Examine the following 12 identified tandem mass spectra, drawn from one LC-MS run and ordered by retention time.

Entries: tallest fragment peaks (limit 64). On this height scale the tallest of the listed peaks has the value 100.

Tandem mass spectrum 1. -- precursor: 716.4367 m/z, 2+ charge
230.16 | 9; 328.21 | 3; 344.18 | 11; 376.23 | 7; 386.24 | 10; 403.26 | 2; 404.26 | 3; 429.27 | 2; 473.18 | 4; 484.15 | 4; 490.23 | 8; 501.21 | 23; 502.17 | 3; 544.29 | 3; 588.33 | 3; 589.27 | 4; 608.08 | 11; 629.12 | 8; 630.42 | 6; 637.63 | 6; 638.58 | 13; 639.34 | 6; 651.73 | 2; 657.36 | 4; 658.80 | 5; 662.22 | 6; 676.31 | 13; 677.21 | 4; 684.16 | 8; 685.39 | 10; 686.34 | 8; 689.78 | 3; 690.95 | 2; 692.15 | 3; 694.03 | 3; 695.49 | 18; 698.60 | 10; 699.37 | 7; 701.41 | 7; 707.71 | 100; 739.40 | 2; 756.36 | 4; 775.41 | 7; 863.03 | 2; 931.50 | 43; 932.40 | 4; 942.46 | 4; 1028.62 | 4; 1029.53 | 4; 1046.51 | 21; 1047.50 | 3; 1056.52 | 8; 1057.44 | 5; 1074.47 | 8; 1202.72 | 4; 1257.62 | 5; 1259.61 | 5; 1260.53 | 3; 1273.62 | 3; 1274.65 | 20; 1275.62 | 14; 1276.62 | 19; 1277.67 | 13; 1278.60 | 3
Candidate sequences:
  [+229.1629]-RDGVVSVNK[+229.1629] (99%)
Observed mass: 1430.859 Da
Stretches of unproven order: G3-V4
Labelled peaks:
mz,ion
376.23,y1
490.23,y2
589.27,y3
676.31,y4
775.41,y5
931.50,y7
1046.51,y8
386.24,b1
501.21,b2
657.36,b4
756.36,b5
942.46,b7
1056.52,b8
484.15,b2-17
739.40,b5-17
707.71,p-18^2
502.17,b2 13C
677.21,y4 13C
932.40,y7 13C
1047.50,y8 13C
1057.44,b8 13C

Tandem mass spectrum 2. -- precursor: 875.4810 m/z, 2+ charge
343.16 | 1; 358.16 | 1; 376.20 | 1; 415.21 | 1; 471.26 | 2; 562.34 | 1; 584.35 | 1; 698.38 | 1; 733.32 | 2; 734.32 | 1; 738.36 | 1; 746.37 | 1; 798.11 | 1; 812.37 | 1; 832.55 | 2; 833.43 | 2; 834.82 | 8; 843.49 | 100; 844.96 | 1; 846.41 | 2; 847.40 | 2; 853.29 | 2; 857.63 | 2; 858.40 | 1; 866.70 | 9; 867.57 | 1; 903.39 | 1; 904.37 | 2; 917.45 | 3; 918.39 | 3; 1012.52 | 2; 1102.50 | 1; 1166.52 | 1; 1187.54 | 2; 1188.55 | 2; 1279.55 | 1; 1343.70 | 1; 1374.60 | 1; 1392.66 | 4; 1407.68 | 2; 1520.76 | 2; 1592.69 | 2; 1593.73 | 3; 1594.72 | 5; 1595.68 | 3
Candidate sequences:
  [+229.1629]-IQINNAENTM[+15.9949]K[+229.1629] (90%)
Observed mass: 1748.947 Da
Stretches of unproven order: Q2-E7, N8-K11
Labelled peaks:
mz,ion
1407.68,y10
1012.52,b7
866.70,p-18^2

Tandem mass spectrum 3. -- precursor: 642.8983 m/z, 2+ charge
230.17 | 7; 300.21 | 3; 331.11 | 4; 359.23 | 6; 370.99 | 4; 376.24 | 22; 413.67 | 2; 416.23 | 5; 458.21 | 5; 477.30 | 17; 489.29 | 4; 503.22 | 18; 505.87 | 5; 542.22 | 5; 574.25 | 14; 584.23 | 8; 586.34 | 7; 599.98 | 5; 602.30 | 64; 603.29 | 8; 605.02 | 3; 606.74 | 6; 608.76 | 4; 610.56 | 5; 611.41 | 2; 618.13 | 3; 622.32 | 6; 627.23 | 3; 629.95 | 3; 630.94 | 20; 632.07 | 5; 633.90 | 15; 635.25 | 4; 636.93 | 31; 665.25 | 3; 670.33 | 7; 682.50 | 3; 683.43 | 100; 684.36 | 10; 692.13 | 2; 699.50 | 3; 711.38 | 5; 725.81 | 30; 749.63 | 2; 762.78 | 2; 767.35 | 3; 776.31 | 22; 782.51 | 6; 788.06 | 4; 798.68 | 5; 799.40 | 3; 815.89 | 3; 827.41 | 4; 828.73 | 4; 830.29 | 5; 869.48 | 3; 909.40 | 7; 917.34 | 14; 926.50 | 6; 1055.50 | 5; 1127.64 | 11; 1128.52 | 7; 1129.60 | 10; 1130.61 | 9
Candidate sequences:
  [+229.1629]-EGSVPPLK[+229.1629] (99%)
Observed mass: 1283.782 Da
Stretches of unproven order: none
Labelled peaks:
mz,ion
376.24,y1
489.29,y2
586.34,y3
683.43,y4
782.51,y5
869.48,y6
926.50,y7
416.23,b2
503.22,b3
602.30,b4
699.50,b5
909.40,b7
584.23,b4-18
331.11,a1
574.25,a4
633.90,p-18^2
603.29,b4 13C
684.36,y4 13C

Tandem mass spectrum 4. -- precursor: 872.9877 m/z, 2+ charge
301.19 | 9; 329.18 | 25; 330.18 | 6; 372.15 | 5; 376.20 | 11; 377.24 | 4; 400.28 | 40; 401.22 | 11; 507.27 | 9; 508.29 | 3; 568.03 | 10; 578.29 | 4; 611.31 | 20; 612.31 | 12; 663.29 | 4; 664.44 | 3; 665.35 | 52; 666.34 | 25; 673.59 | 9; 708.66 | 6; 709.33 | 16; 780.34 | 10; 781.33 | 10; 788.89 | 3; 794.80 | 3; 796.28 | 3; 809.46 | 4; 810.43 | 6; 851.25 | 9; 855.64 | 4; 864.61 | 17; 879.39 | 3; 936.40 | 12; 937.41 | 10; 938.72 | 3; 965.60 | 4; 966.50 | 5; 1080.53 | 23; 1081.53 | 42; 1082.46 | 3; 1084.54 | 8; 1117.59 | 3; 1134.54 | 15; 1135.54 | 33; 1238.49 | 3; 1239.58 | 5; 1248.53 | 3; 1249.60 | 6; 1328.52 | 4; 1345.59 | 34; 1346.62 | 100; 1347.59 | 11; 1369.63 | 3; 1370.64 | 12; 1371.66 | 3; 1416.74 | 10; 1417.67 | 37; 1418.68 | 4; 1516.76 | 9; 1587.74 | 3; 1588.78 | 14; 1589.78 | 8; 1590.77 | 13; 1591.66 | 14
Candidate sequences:
  [+229.1629]-VAPNPTGVDSAMK[+229.1629] (99%)
Observed mass: 1743.961 Da
Stretches of unproven order: P5-T6
Labelled peaks:
mz,ion
376.20,y1
507.27,y2
578.29,y3
665.35,y4
780.34,y5
879.39,y6
936.40,y7
1134.54,y9
568.03,y9^2
1248.53,y10
1345.59,y11
673.59,y11^2
1416.74,y12
709.33,y12^2
329.18,b1
400.28,b2
611.31,b4
809.46,b6
965.60,b8
1080.53,b9
1238.49,b11
1369.63,b12
1117.59,y9-17
301.19,a1
372.15,a2
377.24,y1 13C
401.22,b2 13C
508.29,y2 13C
666.34,y4 13C

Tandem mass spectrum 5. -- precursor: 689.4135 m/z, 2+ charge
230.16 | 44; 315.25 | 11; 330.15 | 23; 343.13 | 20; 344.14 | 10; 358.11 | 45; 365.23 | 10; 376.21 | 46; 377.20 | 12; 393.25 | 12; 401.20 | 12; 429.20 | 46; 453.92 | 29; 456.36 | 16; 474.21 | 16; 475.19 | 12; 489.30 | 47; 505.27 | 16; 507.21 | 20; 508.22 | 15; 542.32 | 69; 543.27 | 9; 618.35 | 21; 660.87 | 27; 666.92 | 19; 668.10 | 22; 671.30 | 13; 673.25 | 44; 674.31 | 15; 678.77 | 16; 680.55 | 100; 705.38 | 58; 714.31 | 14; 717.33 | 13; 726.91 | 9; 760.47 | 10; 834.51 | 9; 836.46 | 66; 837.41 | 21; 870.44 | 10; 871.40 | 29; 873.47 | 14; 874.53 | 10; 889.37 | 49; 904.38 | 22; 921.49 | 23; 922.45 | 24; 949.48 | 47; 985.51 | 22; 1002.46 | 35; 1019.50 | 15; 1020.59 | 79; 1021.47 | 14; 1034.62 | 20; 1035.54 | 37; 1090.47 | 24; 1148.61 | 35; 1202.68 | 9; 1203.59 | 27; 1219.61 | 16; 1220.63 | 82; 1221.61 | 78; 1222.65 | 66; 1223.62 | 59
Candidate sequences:
  [+229.1629]-QALMSELK[+229.1629] (99%)
Observed mass: 1376.812 Da
Stretches of unproven order: none
Labelled peaks:
mz,ion
376.21,y1
489.30,y2
618.35,y3
705.38,y4
836.46,y5
949.48,y6
1020.59,y7
358.11,b1
429.20,b2
542.32,b3
673.25,b4
760.47,b5
889.37,b6
1002.46,b7
871.40,b6-18
985.51,b7-17
330.15,a1
401.20,a2
680.55,p-18^2
377.20,y1 13C
543.27,b3 13C
674.31,b4 13C
837.41,y5 13C
1021.47,y7 13C

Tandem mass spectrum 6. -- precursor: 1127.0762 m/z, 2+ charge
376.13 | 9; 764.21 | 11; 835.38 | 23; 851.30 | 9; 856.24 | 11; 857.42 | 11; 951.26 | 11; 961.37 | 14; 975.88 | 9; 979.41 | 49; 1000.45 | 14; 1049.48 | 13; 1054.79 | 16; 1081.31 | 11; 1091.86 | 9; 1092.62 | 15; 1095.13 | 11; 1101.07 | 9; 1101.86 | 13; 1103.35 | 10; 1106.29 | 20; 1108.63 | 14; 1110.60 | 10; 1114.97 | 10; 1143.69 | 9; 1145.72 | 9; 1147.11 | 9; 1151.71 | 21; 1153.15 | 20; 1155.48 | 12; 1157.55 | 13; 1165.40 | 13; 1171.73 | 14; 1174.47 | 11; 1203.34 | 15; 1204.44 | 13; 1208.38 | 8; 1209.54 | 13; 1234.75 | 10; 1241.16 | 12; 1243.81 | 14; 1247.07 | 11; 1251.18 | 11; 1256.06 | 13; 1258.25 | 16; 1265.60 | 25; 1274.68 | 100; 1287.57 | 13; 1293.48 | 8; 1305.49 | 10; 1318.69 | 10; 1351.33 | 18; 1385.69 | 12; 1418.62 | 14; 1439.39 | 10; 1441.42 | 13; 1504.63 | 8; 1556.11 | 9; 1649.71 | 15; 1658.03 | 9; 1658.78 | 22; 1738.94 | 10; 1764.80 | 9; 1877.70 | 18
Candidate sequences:
  [+229.1629]-C[+57.0215]TLC[+57.0215]SQPGATIGC[+57.0215]EIK[+229.1629] (99%)
Observed mass: 2252.138 Da
Stretches of unproven order: C1-L3, P7-A9, G12-E14
Labelled peaks:
mz,ion
376.13,y1
835.38,y5
1049.48,y7
1274.68,y10
1649.71,y13
764.21,b4
851.30,b5
979.41,b6
1305.49,b10
1418.62,b11
1764.80,b14
1877.70,b15
1385.69,y11-17
961.37,b6-18
1287.57,b10-18

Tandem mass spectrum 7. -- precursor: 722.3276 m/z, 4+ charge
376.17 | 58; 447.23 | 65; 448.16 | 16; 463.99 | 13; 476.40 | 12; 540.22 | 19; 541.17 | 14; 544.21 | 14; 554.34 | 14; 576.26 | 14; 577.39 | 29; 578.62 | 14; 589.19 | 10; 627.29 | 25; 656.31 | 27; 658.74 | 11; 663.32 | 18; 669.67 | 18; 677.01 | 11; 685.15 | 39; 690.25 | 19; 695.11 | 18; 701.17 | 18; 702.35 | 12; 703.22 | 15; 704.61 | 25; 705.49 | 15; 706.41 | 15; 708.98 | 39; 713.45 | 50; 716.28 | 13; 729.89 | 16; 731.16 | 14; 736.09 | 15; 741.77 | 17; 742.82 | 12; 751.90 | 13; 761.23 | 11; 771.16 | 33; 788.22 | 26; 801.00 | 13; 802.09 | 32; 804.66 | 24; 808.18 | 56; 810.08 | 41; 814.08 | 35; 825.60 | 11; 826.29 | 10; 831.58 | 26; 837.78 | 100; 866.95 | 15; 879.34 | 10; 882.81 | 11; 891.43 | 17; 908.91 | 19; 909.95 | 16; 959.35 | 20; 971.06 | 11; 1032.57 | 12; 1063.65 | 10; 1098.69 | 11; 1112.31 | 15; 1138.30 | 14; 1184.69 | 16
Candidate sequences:
  [+229.1629]-NPLGC[+57.0215]SSC[+57.0215]YC[+57.0215]FGTTTQC[+57.0215]SEAK[+229.1629] (99%)
Observed mass: 2885.281 Da
Stretches of unproven order: N1-L3, S6-C8, G12-T13
Labelled peaks:
mz,ion
376.17,y1
447.23,y2
576.26,y3
663.32,y4
476.40,y6^2
577.39,y8^2
656.31,y10^2
729.89,y11^2
810.08,y12^2
891.43,y13^2
1138.30,y17^2
554.34,b3
771.16,b5
788.22,b11^2
1032.57,b16^2
1112.31,b17^2
448.16,y2 13C

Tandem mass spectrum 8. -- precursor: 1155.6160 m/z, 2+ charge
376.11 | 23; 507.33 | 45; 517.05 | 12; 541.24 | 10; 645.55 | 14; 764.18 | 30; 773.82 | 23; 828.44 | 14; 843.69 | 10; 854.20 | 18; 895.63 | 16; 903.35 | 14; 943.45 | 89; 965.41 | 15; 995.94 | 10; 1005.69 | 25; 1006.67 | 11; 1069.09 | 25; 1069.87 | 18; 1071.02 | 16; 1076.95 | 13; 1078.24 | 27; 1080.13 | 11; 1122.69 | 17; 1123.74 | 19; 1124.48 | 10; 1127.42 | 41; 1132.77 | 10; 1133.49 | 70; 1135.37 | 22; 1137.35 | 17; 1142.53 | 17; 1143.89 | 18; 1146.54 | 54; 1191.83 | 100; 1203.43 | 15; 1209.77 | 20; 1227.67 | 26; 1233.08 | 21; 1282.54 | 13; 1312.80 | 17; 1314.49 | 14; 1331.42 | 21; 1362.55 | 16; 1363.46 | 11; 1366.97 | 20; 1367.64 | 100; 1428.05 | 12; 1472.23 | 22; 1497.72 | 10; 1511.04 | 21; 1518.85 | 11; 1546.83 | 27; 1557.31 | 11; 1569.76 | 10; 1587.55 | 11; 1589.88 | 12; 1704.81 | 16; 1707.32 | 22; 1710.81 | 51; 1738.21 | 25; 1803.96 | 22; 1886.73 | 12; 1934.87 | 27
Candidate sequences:
  [+229.1629]-TIRPMDMETIEASVMK[+229.1629] (99%)
Observed mass: 2309.217 Da
Stretches of unproven order: T1-R3, P4-M5, M7-E8, T9-E11, A12-S13
Labelled peaks:
mz,ion
376.11,y1
507.33,y2
764.18,y5
1367.64,y10
1710.81,y13
828.44,b5
943.45,b6
1203.43,b8
1546.83,b11
1704.81,b13
1803.96,b14
1934.87,b15
1146.54,p-18^2

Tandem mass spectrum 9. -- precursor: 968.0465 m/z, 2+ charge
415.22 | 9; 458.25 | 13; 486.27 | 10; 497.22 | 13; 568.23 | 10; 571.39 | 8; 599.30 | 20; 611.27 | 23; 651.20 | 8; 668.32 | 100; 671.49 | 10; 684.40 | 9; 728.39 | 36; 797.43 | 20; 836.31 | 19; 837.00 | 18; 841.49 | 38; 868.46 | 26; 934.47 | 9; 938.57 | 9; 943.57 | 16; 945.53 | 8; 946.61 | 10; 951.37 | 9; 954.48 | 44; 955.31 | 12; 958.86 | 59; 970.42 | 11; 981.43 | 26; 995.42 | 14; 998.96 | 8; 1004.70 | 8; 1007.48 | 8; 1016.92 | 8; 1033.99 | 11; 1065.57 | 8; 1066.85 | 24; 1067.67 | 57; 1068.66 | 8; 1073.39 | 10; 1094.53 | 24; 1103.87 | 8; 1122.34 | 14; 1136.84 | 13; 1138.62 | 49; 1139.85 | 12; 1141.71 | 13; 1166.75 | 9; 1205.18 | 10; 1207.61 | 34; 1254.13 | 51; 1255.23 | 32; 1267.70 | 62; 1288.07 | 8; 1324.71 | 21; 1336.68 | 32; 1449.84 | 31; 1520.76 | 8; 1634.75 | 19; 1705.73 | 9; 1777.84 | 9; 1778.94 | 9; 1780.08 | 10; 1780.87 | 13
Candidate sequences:
  [+229.1629]-AGGALELLLAEGPGPAGGR (99%)
Observed mass: 1934.078 Da
Stretches of unproven order: P13-R19
Labelled peaks:
mz,ion
611.27,y7
668.32,y8
797.43,y9
868.46,y10
981.43,y11
1094.53,y12
1207.61,y13
1336.68,y14
1449.84,y15
1520.76,y16
1634.75,y18
415.22,b3
486.27,b4
599.30,b5
728.39,b6
841.49,b7
954.48,b8
1067.67,b9
1138.62,b10
1267.70,b11
1324.71,b12
497.22,y6-17
651.20,y8-17
458.25,a4
571.39,a5
958.86,p-18^2
955.31,b8 13C
1068.66,b9 13C

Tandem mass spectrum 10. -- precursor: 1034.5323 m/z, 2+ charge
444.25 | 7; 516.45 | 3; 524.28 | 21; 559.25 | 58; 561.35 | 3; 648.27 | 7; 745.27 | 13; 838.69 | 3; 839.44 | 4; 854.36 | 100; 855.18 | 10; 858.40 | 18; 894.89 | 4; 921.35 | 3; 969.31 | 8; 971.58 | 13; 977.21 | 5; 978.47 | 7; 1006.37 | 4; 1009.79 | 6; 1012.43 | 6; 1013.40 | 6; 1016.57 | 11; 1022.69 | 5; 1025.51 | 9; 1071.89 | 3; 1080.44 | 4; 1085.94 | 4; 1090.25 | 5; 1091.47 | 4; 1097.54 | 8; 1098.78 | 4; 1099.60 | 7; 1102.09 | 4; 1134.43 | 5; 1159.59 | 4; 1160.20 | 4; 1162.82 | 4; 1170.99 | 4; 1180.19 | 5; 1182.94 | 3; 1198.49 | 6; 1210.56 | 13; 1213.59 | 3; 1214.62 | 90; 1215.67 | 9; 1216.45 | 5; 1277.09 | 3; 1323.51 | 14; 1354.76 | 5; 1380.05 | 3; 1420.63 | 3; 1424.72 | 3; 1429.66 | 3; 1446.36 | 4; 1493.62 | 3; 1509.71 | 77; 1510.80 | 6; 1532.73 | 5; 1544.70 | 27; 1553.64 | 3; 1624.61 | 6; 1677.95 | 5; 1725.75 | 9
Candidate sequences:
  [+229.1629]-LTDWILQDGSADTFTR (99%)
Observed mass: 2067.050 Da
Stretches of unproven order: G9-A11, T13-R16
Labelled peaks:
mz,ion
524.28,y4
854.36,y8
969.31,y9
1097.54,y10
1210.56,y11
1323.51,y12
1509.71,y13
1725.75,y15
444.25,b2
559.25,b3
745.27,b4
858.40,b5
971.58,b6
1099.60,b7
1214.62,b8
1429.66,b11
1544.70,b12
1080.44,y10-17
1025.51,p-18^2
855.18,y8 13C
1215.67,b8 13C
1510.80,y13 13C

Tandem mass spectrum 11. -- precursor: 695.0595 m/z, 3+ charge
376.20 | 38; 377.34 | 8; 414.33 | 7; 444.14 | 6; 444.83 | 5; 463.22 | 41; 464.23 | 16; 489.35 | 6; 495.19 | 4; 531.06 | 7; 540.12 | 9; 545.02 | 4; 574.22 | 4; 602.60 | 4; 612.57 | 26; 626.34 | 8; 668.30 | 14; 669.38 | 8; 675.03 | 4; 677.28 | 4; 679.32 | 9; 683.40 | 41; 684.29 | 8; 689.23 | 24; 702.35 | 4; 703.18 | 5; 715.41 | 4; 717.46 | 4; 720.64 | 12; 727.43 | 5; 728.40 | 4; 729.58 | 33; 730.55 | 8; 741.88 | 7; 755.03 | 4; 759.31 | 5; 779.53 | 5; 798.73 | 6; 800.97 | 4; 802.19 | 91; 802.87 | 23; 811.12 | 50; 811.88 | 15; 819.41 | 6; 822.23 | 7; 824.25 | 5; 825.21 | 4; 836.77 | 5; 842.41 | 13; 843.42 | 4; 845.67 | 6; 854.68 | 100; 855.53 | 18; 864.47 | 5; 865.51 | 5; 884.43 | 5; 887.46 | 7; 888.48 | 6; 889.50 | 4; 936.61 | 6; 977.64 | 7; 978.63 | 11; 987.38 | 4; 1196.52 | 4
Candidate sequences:
  [+229.1629]-DLPIPVITYDTYSK[+229.1629] (99%)
Observed mass: 2082.157 Da
Stretches of unproven order: D1-I4, P5-V6
Labelled peaks:
mz,ion
376.20,y1
463.22,y2
626.34,y3
727.43,y4
842.41,y5
668.30,b4
864.47,b6
977.64,b7
489.35,b7^2
540.12,b8^2
679.32,b10^2
729.58,b11^2
811.12,b12^2
854.68,b13^2
612.57,b9-18^2
802.19,b12-18^2
689.23,p-18^3
377.34,y1 13C
464.23,y2 13C
669.38,b4 13C
843.42,y5 13C

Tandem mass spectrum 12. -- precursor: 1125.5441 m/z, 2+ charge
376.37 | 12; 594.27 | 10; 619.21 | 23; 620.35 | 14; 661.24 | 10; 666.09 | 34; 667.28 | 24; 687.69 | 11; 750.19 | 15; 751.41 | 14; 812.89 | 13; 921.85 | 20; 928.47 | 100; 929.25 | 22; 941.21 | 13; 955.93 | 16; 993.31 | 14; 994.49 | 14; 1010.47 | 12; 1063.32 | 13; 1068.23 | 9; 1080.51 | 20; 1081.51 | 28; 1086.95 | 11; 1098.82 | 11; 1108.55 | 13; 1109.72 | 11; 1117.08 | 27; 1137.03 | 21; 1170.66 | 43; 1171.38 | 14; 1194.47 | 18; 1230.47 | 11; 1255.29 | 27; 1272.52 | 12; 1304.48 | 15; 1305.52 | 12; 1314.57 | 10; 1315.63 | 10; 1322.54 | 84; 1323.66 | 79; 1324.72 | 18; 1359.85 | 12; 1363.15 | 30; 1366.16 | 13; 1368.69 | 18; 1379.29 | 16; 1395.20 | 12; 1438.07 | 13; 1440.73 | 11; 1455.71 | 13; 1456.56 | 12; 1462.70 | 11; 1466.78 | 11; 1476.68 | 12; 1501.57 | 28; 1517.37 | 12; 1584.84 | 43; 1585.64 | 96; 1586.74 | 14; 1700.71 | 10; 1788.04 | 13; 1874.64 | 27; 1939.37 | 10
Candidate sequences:
  [+229.1629]-FSSDFDELSGWMNEK[+229.1629] (99%)
Observed mass: 2249.074 Da
Stretches of unproven order: F1-D4, F5-D6, E7-L8, N13-E14
Labelled peaks:
mz,ion
376.37,y1
619.21,y3
750.19,y4
993.31,y6
1080.51,y7
1322.54,y9
1584.84,y11
666.09,b4
928.47,b6
1170.66,b8
1314.57,b10
1874.64,b14
1315.63,b10 13C
1323.66,y9 13C

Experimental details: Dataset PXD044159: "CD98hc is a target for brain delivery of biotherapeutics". Species of origin: Homo sapiens. The study engineers an Fc-based transport vehicle binding CD98hc (SLC3A2) to carry antibodies across the blood-brain barrier, and characterises its kinetics and biodistribution in knock-in mice and cynomolgus monkeys. These runs are TMT-multiplexed proteomics of isolated brain vessels (capillaries), likely used to profile membrane transporter targets such as CD98hc at the blood-brain barrier. The runs are two TMT sets, each split into 8 high-pH fractions. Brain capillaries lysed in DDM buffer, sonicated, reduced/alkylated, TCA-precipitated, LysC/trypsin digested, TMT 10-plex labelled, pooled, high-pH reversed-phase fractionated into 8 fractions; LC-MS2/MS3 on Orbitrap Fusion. Cleaved with trypsin. Which instrument and fragmentation? Orbitrap Fusion and CID. Low-resolution MS/MS; allow 0.5 m/z on fragment masses.